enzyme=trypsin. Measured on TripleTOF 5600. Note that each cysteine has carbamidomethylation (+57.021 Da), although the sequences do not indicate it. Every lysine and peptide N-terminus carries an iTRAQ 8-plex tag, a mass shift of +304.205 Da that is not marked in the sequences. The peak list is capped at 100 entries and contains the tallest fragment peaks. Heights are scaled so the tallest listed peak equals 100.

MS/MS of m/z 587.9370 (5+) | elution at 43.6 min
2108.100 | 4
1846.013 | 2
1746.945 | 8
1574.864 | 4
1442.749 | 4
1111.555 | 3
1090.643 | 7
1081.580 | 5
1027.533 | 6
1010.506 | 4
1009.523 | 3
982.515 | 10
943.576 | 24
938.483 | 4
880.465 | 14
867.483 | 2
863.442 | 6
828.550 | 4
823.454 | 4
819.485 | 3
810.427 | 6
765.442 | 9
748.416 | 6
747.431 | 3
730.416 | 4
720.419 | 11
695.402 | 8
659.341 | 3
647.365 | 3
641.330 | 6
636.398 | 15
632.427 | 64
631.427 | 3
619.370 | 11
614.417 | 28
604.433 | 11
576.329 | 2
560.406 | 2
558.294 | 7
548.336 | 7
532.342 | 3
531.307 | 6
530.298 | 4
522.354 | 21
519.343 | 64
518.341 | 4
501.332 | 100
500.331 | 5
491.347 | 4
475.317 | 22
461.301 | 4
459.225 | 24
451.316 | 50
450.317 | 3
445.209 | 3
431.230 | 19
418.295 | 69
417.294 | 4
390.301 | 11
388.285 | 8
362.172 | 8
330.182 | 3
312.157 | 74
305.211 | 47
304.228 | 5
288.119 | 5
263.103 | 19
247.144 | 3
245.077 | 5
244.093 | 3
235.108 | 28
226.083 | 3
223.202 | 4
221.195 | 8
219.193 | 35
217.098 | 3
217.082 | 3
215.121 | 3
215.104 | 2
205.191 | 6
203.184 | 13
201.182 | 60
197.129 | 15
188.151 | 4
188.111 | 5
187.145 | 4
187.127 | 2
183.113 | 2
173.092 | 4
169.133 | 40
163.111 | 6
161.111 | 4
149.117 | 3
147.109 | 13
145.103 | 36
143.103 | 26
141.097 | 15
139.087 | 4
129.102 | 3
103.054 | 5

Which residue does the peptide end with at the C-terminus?
Lysine, written K.

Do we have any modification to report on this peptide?
No reportable modification.

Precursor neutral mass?
Applying (m/z − 1.00728) × 5 yields 2934.649 Da.

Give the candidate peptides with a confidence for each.
ITLPVDFVTADKFDENAK
ID confidence: confident
Could also be: none close

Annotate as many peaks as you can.
501.332 (b2-H2O) | 312.157 (internal PVD) | 418.295 (b1) | 632.427 (b3) | 519.343 (b2) | 451.316 (y1) | 305.211 (cleaved tag) | 169.133 (internal PV-CO) | 235.108 (internal DF-CO) | 614.417 (b3-H2O) | 943.576 (b6) | 459.225 (internal PVDF) | 522.354 (y2) | 263.103 (internal DF) | 197.129 (internal PV) | 636.398 (y3) | 880.465 (y5) | 720.419 (internal TADK) | 619.370 (y3-NH3) | 390.301 (a1) | 604.433 (a3) | 765.442 (y4) | 1746.945 (y10) | 695.402 (internal DKF) | 362.172 (internal VDF) | 558.294 (internal PVDFV) | 1090.643 (b7) | 548.336 (internal DK) | 748.416 (y4-NH3) | 863.442 (y5-NH3) | 810.427 (internal DKFD) | 1027.533 (y6) | 288.119 (internal TAD) | 245.077 (internal DE) | 1010.506 (y6-NH3) | 823.454 (y9^2) | 2108.100 (y13) | 1574.864 (y8) | 173.092 (internal TA) | 491.347 (a2) | 730.416 (y7^2) | 828.550 (b5) | 217.082 (internal DE-CO) | 747.431 (y4-H2O) | 1009.523 (y6-H2O) | 247.144 (internal FV) | 244.093 (internal EN) | 659.341 (internal PVDFVT) | 226.083 (internal EN-H2O) | 1846.013 (y11) | 215.104 (internal VD)

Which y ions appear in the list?
y1, y2, y3, y4, y5, y6, y7, y8, y9, y10, y11 and y13.

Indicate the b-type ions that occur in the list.
b1, b2, b3, b5, b6 and b7.

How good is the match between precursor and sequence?
Since the calculated m/z is 587.9367, the error works out to +0.5 ppm.